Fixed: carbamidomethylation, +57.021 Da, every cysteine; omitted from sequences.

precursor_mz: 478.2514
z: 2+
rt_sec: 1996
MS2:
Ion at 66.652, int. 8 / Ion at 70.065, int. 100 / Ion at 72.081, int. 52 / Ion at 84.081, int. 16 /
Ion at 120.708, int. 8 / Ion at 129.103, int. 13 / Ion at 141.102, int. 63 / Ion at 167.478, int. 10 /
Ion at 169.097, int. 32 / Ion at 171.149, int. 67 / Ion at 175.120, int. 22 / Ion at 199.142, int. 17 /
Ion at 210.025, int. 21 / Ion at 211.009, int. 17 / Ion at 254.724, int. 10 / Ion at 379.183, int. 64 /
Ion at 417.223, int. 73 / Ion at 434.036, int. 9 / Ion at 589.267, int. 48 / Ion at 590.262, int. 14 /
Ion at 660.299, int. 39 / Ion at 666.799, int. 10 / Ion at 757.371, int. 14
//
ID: VVPAGDAGNR
How sure: near certain, 99%
Other contenders: n/a
Modified residues: none
Molecular formula: C39H66N14O14
Error: -0.0 ppm
Share of listed intensity explained: 81%
Bond coverage: 5 of 9
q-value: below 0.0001
Source protein: GMP synthase [glutamine-hydrolyzing] (guaA, Q04JQ8)
Protein's organism: Streptococcus pneumoniae
Measured neutral mass: 954.488 Da
Order not fixed by the main ion series: G5-D6, A7-N9
Interpreted peaks: 70.065 is imm P; 72.081 is imm V; 141.102 is PA-CO internal; 169.097 is PA internal; 171.149 is a_2; 175.120 is y_1; 199.142 is b_2; 379.183 is y_8++; 417.223 is y_4; 589.267 is y_6; 660.299 is y_7; 757.371 is y_8

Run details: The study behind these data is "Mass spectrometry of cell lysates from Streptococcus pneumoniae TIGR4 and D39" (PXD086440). The study covers Streptococcus pneumoniae TIGR4 and Streptococcus pneumoniae D39. Digestion: trypsin. Note that the instrument was Q Exactive HF.